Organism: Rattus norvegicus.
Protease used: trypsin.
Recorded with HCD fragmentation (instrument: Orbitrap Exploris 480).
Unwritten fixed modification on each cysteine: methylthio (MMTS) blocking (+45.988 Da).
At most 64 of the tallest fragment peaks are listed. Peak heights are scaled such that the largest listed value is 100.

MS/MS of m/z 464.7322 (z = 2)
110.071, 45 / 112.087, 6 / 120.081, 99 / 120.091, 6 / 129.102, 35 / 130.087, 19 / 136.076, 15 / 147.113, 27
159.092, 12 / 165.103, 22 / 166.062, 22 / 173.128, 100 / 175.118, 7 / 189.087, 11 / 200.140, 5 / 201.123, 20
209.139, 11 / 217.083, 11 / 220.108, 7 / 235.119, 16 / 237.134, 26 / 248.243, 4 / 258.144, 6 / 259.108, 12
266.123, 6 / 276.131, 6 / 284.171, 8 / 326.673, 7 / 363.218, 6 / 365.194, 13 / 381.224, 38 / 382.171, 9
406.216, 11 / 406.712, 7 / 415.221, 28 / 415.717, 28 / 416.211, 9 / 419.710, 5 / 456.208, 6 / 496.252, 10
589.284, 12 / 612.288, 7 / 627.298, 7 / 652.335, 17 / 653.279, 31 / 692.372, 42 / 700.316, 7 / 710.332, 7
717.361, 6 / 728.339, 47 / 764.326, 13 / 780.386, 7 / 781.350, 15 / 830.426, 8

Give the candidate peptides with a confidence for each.
SLTMDPHK
ID confidence: very strong

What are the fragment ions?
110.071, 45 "immonium H" / 112.087, 6 "?" / 120.081, 99 "?" / 120.091, 6 "?" / 129.102, 35 "y1-H2O" / 130.087, 19 "y1-NH3" / 136.076, 15 "?" / 147.113, 27 "y1"
159.092, 12 "?" / 165.103, 22 "?" / 166.062, 22 "?" / 173.128, 100 "a2" / 175.118, 7 "?" / 189.087, 11 "?" / 200.140, 5 "?" / 201.123, 20 "b2"
209.139, 11 "?" / 217.083, 11 "?" / 220.108, 7 "?" / 235.119, 16 "?" / 237.134, 26 "?" / 248.243, 4 "?" / 258.144, 6 "?" / 259.108, 12 "?"
266.123, 6 "?" / 276.131, 6 "?" / 284.171, 8 "y2" / 326.673, 7 "?" / 363.218, 6 "?" / 365.194, 13 "?" / 381.224, 38 "y3" / 382.171, 9 "?"
406.216, 11 "?" / 406.712, 7 "?" / 415.221, 28 "?" / 415.717, 28 "?" / 416.211, 9 "?" / 419.710, 5 "?" / 456.208, 6 "?" / 496.252, 10 "y4"
589.284, 12 "?" / 612.288, 7 "?" / 627.298, 7 "y5" / 652.335, 17 "?" / 653.279, 31 "?" / 692.372, 42 "?" / 700.316, 7 "?" / 710.332, 7 "y6-H2O"
717.361, 6 "?" / 728.339, 47 "y6" / 764.326, 13 "?" / 780.386, 7 "?" / 781.350, 15 "?" / 830.426, 8 "?"

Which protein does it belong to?
MTSS I-BAR domain containing 1 (Mtss1, A0ABK0LKU5), residues 259 to 266 (not unique: other genes encoding it, 1).

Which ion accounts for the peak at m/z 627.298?
m/z: 627.298 | Ion: y5 | Description: the last 5 residues (MDPHK), charge 1+